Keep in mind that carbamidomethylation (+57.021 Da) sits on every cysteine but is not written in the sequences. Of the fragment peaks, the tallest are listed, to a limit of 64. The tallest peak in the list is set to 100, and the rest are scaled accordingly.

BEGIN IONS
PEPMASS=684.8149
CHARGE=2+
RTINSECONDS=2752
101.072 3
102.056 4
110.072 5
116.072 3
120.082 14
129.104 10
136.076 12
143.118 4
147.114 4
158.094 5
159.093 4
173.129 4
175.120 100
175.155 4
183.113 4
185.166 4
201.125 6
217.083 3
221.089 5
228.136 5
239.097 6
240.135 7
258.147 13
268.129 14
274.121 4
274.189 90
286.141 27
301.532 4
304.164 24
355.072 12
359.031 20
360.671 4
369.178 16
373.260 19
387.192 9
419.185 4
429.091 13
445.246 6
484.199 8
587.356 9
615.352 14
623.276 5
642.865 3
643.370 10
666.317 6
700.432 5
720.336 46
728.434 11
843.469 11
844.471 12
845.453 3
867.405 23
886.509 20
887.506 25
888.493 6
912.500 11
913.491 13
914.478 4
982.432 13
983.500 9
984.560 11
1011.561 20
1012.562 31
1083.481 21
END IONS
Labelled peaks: y1 at 175.120, y2 at 304.164, y5 at 623.276, y6 at 720.336, y6²⁺ at 360.671, y7 at 867.405, y8 at 982.432, y9 at 1083.481, b3 at 286.141, b4 at 387.192, y1-NH3 at 158.094, b3-H2O at 268.129, b4-H2O at 369.178, a3 at 258.147, int(TV-CO) at 173.129, int(TV-H2O) at 183.113, int(TV) at 201.125, int(TD) at 217.083, immonium E at 102.056, immonium F at 120.082
Proposed sequence: [Formyl]-GTVTDFPGFDER (very likely, 85%)
Modifications: formylation on the N-terminus | Elemental formula: C60H85N15O22 | Precursor mass error: +11.6 ppm | Intensity explained: 42% | Bonds covered: 7 of 11 | Source protein: Annexin A5 (ANXA5, P08758) | Protein positions: 7-18 | Species: Homo sapiens

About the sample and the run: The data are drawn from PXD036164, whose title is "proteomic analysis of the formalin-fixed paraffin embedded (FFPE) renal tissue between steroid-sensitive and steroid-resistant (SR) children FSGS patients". The analysed material came from Homo sapiens. Conditions of this sample: material: kidney biopsy, formalin-fixed paraffin-embedded; clinical group: focal segmental glomerulosclerosis (children). The proteins were cleaved with trypsin. These are HCD spectra acquired on Q Exactive HF.